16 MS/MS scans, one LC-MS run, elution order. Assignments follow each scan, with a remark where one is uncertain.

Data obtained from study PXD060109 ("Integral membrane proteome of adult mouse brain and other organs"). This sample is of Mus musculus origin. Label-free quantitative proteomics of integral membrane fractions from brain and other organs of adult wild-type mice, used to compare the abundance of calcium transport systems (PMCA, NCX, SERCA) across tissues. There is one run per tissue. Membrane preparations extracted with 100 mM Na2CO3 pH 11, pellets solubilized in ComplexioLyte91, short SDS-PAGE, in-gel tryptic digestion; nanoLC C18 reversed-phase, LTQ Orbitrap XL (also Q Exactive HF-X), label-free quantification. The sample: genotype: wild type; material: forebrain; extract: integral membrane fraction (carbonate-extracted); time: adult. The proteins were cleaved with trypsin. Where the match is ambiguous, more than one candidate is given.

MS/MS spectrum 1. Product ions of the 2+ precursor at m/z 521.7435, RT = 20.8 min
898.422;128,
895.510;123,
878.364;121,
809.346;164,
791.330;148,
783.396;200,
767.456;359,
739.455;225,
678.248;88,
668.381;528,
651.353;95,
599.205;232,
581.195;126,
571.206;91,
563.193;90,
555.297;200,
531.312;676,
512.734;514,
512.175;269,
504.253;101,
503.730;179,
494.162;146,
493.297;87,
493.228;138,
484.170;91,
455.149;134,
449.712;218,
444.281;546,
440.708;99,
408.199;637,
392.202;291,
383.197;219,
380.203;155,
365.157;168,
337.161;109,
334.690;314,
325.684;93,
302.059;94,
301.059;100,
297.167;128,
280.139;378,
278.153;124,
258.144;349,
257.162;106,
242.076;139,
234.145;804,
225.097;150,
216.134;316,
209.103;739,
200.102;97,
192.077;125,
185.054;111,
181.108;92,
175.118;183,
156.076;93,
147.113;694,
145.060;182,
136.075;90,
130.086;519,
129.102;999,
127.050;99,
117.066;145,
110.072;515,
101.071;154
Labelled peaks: y1 147.113, y2 234.145, y4 444.281, y5 531.312, y6 668.381, y6++ 334.690, y7 783.396, y7++ 392.202, y8 898.422, y8++ 449.712, y9++ 493.228, b2 145.060, b5 512.175, b6 599.205, b8 809.346, y1-H2O 129.102, y1-NH3 130.086, y2-H2O 216.134, y6-NH3 651.353, y6-H2O++ 325.684, y7-H2O++ 383.197, y8-H2O++ 440.708, b2-H2O 127.050, b3-H2O 242.076, b5-H2O 494.162, b6-H2O 581.195, b7-H2O 678.248, b8-H2O 791.330, b9-H2O 878.364, a2 117.066, a6 571.206, precursor-H2O++ 512.734, internal-HS 225.097, internal-SDN[Deamidated]H 455.149, immonium H 110.072
Peptide call: GSDN[Deamidated]HSPISK
Est. probability: 0.99
Error: -0.2 ppm | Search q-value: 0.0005

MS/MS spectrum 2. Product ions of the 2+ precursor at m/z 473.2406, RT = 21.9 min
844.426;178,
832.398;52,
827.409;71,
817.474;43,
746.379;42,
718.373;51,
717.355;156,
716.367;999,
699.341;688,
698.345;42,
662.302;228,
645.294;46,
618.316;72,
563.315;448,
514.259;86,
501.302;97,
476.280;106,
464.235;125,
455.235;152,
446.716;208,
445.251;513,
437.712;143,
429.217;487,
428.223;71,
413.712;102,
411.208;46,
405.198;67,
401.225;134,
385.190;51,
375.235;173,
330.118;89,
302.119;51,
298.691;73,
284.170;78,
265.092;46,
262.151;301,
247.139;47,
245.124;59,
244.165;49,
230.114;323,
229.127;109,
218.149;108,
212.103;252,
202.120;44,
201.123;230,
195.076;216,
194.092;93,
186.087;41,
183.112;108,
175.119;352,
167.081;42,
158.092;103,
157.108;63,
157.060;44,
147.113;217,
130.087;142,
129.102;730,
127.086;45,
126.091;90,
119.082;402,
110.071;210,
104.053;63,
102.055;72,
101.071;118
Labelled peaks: y1 175.119, y2 262.151, y3 375.235, y4 476.280, y5 563.315, y6 716.367, y7 844.426, b2 230.114, y1-H2O 157.108, y1-NH3 158.092, y2-NH3 245.124, y6-NH3 699.341, y7-H2O++ 413.712, b2-H2O 212.103, a2 202.120, precursor-H2O++ 464.235, internal-LS-H2O 183.112, internal-LS 201.123, immonium Q 101.071, immonium H 110.071
Peptide call: TQH[Oxidation]STLSR
Est. probability: 0.90
Error: -1.0 ppm | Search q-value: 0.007

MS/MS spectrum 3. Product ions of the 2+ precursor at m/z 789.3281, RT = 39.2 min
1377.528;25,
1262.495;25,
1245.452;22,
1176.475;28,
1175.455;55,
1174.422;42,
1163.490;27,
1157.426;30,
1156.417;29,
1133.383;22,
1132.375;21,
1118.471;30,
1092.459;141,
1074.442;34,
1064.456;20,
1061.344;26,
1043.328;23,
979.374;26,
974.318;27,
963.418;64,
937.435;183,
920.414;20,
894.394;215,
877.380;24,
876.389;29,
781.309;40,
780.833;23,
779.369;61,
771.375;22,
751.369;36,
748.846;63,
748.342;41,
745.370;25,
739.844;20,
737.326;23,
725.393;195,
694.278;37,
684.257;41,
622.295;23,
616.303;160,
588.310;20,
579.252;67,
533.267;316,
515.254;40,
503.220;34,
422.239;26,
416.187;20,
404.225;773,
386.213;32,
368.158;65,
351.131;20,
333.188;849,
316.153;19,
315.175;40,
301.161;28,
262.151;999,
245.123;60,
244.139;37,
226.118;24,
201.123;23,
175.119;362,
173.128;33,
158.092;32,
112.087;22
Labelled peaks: y1 175.119, y2 262.151, y3 333.188, y4 404.225, y5 533.267, y6 684.257, y11 1262.495, y12 1377.528, b2 201.123, b3 316.153, b6 616.303, b7 779.369, b8 894.394, b10 1174.422, b11 1245.452, y1-NH3 158.092, y2-H2O 244.139, y2-NH3 245.123, y3-H2O 315.175, y4-H2O 386.213, y5-H2O 515.254, b8-H2O 876.389, b10-H2O 1156.417, a2 173.128, a6 588.310, a7 751.369, internal-SGR 301.161, internal-DSGR 416.187, immonium R-NH3 112.087, b10-H2O iso1 1157.426
Peptide call: LSDSGRYDC[Trioxidation]EAASR
Est. probability: 0.90
Error: -0.5 ppm | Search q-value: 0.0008

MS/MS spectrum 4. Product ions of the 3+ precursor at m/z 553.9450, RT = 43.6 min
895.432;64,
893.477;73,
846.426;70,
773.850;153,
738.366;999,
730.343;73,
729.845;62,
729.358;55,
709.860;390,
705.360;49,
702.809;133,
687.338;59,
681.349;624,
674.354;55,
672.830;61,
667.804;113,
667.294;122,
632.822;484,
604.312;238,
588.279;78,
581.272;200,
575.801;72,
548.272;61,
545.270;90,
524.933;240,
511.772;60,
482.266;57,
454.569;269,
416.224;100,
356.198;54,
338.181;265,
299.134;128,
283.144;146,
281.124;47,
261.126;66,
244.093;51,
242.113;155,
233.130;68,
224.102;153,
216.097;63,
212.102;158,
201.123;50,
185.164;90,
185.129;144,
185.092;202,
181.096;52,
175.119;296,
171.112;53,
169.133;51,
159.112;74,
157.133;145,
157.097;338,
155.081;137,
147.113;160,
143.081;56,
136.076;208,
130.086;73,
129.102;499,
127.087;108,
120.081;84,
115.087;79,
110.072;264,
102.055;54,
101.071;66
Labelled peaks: y1 175.119, y4 416.224, y9++ 511.772, y11++ 575.801, y12++ 604.312, y13++ 632.822, y14++ 681.349, y15++ 709.860, y16++ 738.366, y17+++ 524.933, b2 185.092, b3 242.113, b4 299.134, y14-NH3++ 672.830, y16-H2O++ 729.358, b3-H2O 224.102, b4-H2O 281.124, a2 157.097, precursor-NH3+++ 548.272, internal-PG-CO 127.087, internal-PG 155.081, internal-PGG 212.102, internal-GAS 216.097, immonium Y 136.076
Peptide call: SPGGPGGGASYSVR[Methyl]PSGR
Est. probability: 0.80
Not ruled out: anything else (confidence 0.20)

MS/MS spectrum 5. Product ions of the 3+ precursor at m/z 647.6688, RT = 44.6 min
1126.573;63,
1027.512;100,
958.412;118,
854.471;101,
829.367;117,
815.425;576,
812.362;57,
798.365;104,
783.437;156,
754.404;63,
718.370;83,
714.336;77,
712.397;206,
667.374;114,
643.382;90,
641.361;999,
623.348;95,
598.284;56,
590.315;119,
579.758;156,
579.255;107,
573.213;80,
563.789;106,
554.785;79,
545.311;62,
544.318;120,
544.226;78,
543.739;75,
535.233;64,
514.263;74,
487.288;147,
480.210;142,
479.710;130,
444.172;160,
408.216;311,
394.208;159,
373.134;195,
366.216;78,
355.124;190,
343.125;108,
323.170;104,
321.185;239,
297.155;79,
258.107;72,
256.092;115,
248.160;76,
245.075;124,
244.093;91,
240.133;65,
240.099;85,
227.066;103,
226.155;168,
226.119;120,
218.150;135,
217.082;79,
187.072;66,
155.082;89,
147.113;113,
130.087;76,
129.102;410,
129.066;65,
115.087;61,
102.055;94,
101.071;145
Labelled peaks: y1 147.113, y2 218.150, y6 590.315, y7 718.370, y8 815.425, y8++ 408.216, b2 187.072, b8 798.365, b10 1027.512, b10++ 514.263, b11 1126.573, b11++ 563.789, y1-H2O 129.102, y1-NH3 130.087, b3-H2O 256.092, b4-H2O 343.125, b11-H2O++ 554.785, internal-PQA 297.155, internal-PQATAE 598.284, internal-PKPDTK 667.374, immonium Q 101.071, immonium E 102.055
Peptide call: [Formyl]-SASSPKPDTKVPQATAEAK
Est. probability: 0.20
Not ruled out: S[Formyl]ASSPKPDTKVPQATAEAK (confidence 0.15); anything else (confidence 0.65)

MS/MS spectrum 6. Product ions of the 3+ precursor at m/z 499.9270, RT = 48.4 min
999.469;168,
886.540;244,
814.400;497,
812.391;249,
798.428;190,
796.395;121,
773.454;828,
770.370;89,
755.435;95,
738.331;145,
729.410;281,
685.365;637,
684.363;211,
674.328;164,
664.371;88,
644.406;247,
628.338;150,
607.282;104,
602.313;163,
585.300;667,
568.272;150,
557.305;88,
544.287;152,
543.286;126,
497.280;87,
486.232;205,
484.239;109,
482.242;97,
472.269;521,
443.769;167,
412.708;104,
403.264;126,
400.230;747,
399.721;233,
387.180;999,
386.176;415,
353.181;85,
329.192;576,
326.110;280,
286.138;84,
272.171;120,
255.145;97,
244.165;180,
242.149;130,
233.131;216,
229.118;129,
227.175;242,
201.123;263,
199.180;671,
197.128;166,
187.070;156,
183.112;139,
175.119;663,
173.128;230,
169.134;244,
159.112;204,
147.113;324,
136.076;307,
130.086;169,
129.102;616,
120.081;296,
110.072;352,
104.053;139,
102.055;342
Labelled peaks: y1 175.119, y2 272.171, y3 329.192, y4 400.230, y6 628.338, y7 685.365, y8 814.400, b5 486.232, b6 585.300, b7 684.363, b10 999.469, y2-NH3 255.145, b6-NH3 568.272, b8-NH3 796.395, a6 557.305, internal-VEG 286.138, immonium E 102.055
Peptide call: KNN[Deamidated]GAVVEGEVAGPR
Est. probability: 0.80
Not ruled out: KN[Deamidated]NGAVVEGEVAGPR (confidence 0.15)

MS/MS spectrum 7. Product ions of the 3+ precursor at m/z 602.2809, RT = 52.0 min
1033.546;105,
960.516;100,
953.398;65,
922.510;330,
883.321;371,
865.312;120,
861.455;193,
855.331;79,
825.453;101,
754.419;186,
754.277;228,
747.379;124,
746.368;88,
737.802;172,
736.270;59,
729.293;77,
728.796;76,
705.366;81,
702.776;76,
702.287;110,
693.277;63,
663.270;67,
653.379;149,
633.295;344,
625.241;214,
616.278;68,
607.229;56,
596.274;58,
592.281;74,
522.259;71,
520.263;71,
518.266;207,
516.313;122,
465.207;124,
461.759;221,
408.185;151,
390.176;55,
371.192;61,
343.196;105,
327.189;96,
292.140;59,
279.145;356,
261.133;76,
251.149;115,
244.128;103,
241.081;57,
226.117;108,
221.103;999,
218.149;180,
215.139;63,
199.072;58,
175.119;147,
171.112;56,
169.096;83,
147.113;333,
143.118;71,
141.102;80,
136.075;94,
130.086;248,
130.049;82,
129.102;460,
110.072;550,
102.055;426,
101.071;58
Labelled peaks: y1 147.113, y2 218.149, y5 516.313, y6 653.379, y6++ 327.189, y7 754.419, y8 825.453, y9 922.510, y9++ 461.759, b2 279.145, b3 408.185, b4 465.207, b5 625.241, b6 754.277, b7 883.321, b12++ 702.287, b13++ 737.802, y1-H2O 129.102, y1-NH3 130.086, y10-H2O 1033.546, b2-H2O 261.133, b3-H2O 390.176, b5-H2O 607.229, b6-H2O 736.270, b7-H2O 865.312, b12-H2O++ 693.277, b13-H2O++ 728.796, b13-NH3++ 729.293, a2 251.149, a7 855.331, precursor-H2O+++ 596.274, internal-PA-CO 141.102, internal-PA 169.096, internal-PATHNA 592.281, immonium E 102.055, immonium H 110.072
Peptide call: [Formyl]-IHEGC[Carbamidomethyl]EEPATHNALAK
Est. probability: 0.85
Not ruled out: anything else (confidence 0.15)
Error: -0.1 ppm | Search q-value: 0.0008

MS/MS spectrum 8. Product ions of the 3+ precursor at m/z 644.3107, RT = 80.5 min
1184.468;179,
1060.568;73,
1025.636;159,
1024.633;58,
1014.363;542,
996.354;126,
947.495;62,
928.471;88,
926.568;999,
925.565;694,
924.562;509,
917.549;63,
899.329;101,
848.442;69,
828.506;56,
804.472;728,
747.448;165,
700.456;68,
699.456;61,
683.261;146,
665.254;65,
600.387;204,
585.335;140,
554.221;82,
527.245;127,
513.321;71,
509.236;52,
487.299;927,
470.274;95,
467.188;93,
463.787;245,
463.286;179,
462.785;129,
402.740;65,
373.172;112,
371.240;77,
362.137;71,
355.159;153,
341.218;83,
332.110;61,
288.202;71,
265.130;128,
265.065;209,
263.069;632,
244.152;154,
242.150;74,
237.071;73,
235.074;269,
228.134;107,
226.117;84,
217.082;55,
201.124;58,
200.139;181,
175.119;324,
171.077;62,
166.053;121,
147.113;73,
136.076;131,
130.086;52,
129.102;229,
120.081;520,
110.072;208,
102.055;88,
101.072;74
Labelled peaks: y1 175.119, y4 487.299, y4++ 244.152, y5 600.387, y6 747.448, y7 804.472, y7++ 402.740, y8 917.549, b2 265.130, b4 467.188, b5 554.221, b6 683.261, b8 899.329, b9 1014.363, b11 1184.468, y4-NH3 470.274, b6-H2O 665.254, b9-H2O 996.354, internal-SE 217.082, internal-DSE 332.110, immonium E 102.055, immonium H 110.072, immonium F 120.081
Peptide call: [Formyl]-VHSDSETDDIGFIPSKR
Est. probability: 0.85
Not ruled out: anything else (confidence 0.15)
Error: +1.8 ppm | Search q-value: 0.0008

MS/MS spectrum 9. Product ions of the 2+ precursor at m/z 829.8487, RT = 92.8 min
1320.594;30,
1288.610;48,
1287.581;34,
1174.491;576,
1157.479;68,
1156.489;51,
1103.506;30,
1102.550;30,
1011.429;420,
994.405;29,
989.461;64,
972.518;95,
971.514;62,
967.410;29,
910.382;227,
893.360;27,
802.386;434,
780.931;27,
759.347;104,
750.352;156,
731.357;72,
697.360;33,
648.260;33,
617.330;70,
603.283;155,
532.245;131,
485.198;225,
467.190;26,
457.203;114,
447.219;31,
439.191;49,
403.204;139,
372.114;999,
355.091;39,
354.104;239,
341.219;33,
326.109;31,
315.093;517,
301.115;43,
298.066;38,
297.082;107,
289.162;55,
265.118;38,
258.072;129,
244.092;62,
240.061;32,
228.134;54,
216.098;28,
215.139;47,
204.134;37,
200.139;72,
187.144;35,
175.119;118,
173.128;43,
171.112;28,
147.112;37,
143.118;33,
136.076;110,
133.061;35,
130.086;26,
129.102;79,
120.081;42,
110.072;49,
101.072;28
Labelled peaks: y1 175.119, y2 289.162, y3 403.204, y4 532.245, y5 603.283, y6 750.352, y7 910.382, y8 1011.429, y9 1174.491, y10 1287.581, b2 258.072, b3 315.093, b4 372.114, b5 485.198, b6 648.260, y7-NH3 893.360, y8-NH3 994.405, y9-H2O 1156.489, b2-H2O 240.061, b3-H2O 297.082, b3-NH3 298.066, b4-H2O 354.104, b4-NH3 355.091, b5-H2O 467.190, a5 457.203, internal-GI-CO 143.118, internal-GI 171.112, internal-EN-CO 216.098, internal-GGI 228.134, internal-EN 244.092, internal-YT 265.118, immonium F 120.081, immonium Y 136.076
Peptide call: [Formyl]-NDGGIYTC[Carbamidomethyl]FAENNR
Est. probability: 0.85
Not ruled out: anything else (confidence 0.15)
Error: +2.3 ppm | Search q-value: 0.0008

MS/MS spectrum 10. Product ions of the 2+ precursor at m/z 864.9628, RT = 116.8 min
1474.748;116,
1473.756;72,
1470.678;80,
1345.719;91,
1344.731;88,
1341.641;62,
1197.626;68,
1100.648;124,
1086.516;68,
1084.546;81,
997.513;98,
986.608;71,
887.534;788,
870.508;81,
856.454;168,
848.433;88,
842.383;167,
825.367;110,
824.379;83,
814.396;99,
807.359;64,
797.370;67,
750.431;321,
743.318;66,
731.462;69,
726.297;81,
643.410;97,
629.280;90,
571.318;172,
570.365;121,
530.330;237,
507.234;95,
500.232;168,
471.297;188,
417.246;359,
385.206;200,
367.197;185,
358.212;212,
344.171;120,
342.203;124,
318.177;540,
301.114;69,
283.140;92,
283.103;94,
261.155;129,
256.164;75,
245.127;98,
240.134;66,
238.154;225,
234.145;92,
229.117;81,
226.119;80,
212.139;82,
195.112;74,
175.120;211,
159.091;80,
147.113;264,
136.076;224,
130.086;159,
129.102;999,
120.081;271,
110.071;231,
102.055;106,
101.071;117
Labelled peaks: y1 147.113, y2 261.155, y3 318.177, y4 417.246, y5 530.330, y6 643.410, y8 887.534, y9 986.608, y10 1100.648, y12 1344.731, y13 1473.756, b2 256.164, b3 385.206, b4 500.232, b5 629.280, b6 743.318, b7 842.383, b9 1086.516, y1-H2O 129.102, y1-NH3 130.086, y8-NH3 870.508, b2-H2O 238.154, b3-H2O 367.197, b6-NH3 726.297, b7-H2O 824.379, b7-NH3 825.367, a7 814.396, precursor-NH3++ 856.454, internal-PF 245.127, internal-PFL 358.212, internal-PFLL 471.297, internal-PFLLV 570.365, immonium E 102.055, immonium F 120.081, y13 iso1 1474.748
Peptide call: [Formyl]-VKEDENVPFLLVGNK
Est. probability: 0.90
Error: +1.0 ppm | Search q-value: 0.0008

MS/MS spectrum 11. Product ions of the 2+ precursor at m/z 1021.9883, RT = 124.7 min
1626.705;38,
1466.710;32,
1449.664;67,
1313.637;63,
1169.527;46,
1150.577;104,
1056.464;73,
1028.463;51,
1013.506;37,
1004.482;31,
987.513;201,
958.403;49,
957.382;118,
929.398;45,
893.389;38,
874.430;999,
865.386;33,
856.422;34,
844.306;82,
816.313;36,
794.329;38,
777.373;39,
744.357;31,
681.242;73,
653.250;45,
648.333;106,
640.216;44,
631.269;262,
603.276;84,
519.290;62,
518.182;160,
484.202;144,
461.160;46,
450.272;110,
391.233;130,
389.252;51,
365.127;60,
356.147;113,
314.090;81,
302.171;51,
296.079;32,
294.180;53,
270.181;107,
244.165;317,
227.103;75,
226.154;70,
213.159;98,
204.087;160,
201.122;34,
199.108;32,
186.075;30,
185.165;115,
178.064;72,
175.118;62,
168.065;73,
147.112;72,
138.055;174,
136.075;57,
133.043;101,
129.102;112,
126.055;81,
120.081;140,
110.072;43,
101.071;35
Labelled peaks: y1 147.112, y2 244.165, y3 391.233, y4 519.290, y5 648.333, y6 777.373, y7 874.430, y8 987.513, y9 1150.577, y10 1313.637, b2 213.159, b3 270.181, b7 893.389, b8 1056.464, y1-H2O 129.102, y2-H2O 226.154, y7-H2O 856.422, y11-NH3 1449.664, a2 185.165, a8 1028.463, internal-PE-CO 199.108, internal-PE 227.103, internal-C[Carbamidomethyl]H[Oxidation] 314.090, internal-PEE 356.147, internal-GFC[Carbamidomethyl] 365.127, internal-FC[Carbamidomethyl]H[Oxidation] 461.160, internal-PEEQ 484.202, internal-GFC[Carbamidomethyl]H[Oxidation] 518.182, internal-PEEQF 631.269, internal-C[Carbamidomethyl]H[Oxidation]YY 640.216, immonium Q 101.071, immonium H 110.072, immonium F 120.081, immonium C(cam) 133.043, immonium Y 136.075
Peptide call: VLGFC[Carbamidomethyl]H[Oxidation]YYLPEEQFPK
Est. probability: 0.75
Not ruled out: anything else (confidence 0.25)

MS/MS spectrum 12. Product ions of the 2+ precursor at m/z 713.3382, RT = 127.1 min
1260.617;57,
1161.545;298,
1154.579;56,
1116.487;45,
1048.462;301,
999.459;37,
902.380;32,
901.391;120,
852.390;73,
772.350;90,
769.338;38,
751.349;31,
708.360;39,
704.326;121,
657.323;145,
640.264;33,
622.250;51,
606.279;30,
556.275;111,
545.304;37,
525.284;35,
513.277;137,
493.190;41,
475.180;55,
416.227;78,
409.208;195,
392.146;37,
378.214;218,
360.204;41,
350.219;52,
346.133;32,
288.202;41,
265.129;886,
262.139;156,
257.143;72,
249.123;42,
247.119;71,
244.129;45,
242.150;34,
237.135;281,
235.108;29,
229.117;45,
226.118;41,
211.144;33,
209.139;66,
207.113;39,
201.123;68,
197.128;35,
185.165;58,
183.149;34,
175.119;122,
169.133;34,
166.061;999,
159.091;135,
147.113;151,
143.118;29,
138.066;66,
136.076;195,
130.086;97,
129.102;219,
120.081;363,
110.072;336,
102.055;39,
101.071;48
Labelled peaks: y1 147.113, y2 262.139, y3 409.208, y4 556.275, y5 657.323, y6 772.350, y7 901.391, y8 1048.462, y9 1161.545, y10 1260.617, b1 166.061, b2 265.129, b3 378.214, b4 525.284, y1-H2O 129.102, y1-NH3 130.086, y2-H2O 244.129, b2-H2O 247.119, b3-H2O 360.204, b7-H2O 852.390, b8-H2O 999.459, a1 138.066, a2 237.135, a3 350.219, precursor-H2O++ 704.326, internal-TF 249.123, internal-FED 392.146, internal-FEDT 493.190, immonium E 102.055, immonium H 110.072, immonium F 120.081
Peptide call: [Formyl]-HVLFEDTFFDK
Est. probability: 0.85
Not ruled out: anything else (confidence 0.15)
Error: +0.4 ppm | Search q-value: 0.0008

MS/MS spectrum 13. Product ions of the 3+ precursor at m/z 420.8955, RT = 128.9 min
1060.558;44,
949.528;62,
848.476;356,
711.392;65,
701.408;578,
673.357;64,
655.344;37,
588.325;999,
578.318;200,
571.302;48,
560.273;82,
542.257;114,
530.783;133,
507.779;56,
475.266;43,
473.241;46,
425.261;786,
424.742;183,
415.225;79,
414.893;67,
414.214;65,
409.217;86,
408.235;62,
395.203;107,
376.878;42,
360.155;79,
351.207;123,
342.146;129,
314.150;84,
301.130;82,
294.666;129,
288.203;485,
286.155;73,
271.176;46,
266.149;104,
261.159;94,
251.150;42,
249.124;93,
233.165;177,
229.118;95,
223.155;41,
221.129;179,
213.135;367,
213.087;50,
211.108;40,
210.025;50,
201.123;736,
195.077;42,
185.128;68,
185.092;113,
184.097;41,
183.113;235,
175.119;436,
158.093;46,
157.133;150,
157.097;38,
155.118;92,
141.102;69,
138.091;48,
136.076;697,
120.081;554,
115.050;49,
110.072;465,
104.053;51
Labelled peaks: y1 175.119, y2 288.203, y3 425.261, y3++ 213.135, y4 588.325, y4++ 294.666, y5 701.408, y5++ 351.207, y6 848.476, y6++ 424.742, y7 949.528, y7++ 475.266, b2 229.118, b5 560.273, b6 673.357, y1-NH3 158.093, y2-NH3 271.176, y3-NH3 408.235, y4-NH3 571.302, y4-NH3++ 286.155, y8-H2O++ 507.779, b2-H2O 211.108, b5-H2O 542.257, b6-H2O 655.344, a2 201.123, precursor-H2O+++ 414.893, precursor-NH3+++ 415.225, internal-T[Dehydrated]T-CO 157.097, internal-T[Dehydrated]T 185.092, internal-TF-CO 221.129, internal-HL-CO 223.155, internal-FL-CO 233.165, internal-TF 249.124, internal-HL 251.150, internal-FL 261.159, internal-YH 301.130, internal-LYH 414.214, immonium H 110.072, immonium F 120.081, immonium Y 136.076
Peptide call: DLT[Dehydrated]TFLYHLR
Est. probability: 0.75
Not ruled out: D[Dehydrated]LTTFLYHLR (confidence 0.15)

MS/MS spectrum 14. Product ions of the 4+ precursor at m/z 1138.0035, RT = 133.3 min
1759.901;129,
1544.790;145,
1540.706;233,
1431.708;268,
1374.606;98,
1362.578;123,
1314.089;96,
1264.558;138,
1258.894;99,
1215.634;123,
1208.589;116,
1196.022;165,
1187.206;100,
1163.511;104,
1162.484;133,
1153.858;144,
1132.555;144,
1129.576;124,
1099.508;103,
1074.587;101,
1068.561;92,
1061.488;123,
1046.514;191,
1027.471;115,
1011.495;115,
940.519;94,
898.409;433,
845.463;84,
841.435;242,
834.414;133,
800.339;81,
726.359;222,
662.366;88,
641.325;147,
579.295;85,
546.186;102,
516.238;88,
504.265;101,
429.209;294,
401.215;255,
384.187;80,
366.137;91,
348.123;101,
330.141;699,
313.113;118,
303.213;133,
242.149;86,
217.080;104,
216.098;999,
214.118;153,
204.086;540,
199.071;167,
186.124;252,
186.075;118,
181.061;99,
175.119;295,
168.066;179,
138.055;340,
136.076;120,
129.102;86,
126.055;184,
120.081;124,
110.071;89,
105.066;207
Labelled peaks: y1 175.119, y2 303.213, y4 579.295, y5 726.359, y7 898.409, y8 1011.495, y9 1162.484, y11 1362.578, b2 216.098, b3 330.141, b4 429.209, b5 516.238, y5-CH4SO 662.366, y7-CH4SO 834.414, b2-NH3 199.071, b3-NH3 313.113, a4 401.215, internal-SME 348.123, immonium H 110.071, immonium F 120.081, immonium Y 136.076
Peptide call: SQNVSMESEVYDTPENIVHGSGSQLFDHVAEC[Trioxidation]LGDFM[Oxidation]EKR
Est. probability: 0.40
Not ruled out: anything else (confidence 0.60)

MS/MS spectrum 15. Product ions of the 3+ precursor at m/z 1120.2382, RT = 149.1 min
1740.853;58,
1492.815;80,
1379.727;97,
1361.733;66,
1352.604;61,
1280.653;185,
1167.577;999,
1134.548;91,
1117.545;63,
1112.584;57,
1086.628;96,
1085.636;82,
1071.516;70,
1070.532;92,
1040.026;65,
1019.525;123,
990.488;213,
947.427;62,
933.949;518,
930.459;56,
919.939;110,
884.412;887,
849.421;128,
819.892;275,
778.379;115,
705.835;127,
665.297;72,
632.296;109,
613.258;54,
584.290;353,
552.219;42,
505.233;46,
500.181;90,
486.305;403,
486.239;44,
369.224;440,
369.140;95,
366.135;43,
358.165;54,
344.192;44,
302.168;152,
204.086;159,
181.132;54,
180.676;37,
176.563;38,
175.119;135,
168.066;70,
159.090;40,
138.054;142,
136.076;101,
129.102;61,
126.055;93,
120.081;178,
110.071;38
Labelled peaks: y1 175.119, y4 486.305, y9 1070.532, y10 1167.577, y10++ 584.290, y11 1280.653, y12 1379.727, y13 1492.815, b4 552.219, b5 665.297, b6 778.379, b7 849.421, b9 1019.525, b10 1134.548, b11++ 632.296, b12++ 705.835, b14++ 819.892, b15++ 884.412, b16++ 933.949, b17++ 990.488, b18++ 1040.026, y12-H2O 1361.733, b10-NH3 1117.545, immonium H 110.071, immonium F 120.081, immonium W 159.090
Peptide call: [Formyl]-DRHDLIAGIDEFLDEVIVLPPGEWDPTIR
Est. probability: 0.70
Not ruled out: anything else (confidence 0.30)

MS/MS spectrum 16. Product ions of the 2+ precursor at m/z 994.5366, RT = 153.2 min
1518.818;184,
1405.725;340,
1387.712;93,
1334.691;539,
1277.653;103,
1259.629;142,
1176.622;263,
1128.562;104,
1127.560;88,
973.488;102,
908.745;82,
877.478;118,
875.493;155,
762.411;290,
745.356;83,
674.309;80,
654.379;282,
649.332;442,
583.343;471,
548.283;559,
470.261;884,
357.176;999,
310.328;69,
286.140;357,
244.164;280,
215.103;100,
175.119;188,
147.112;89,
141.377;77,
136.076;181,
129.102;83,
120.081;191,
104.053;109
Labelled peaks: y1 175.119, y4 548.283, y5 649.332, y6 762.411, y7 875.493, y10 1176.622, y11 1277.653, y12 1334.691, y13 1405.725, y14 1518.818, b2 215.103, b3 286.140, b4 357.176, b5 470.261, b6 583.343, b7 654.379, y13-H2O 1387.712, immonium F 120.081
Peptide call: [Formyl]-SVAALLAGTTEAILTPFER
Est. probability: 0.85
Not ruled out: anything else (confidence 0.15)
Error: -2.0 ppm | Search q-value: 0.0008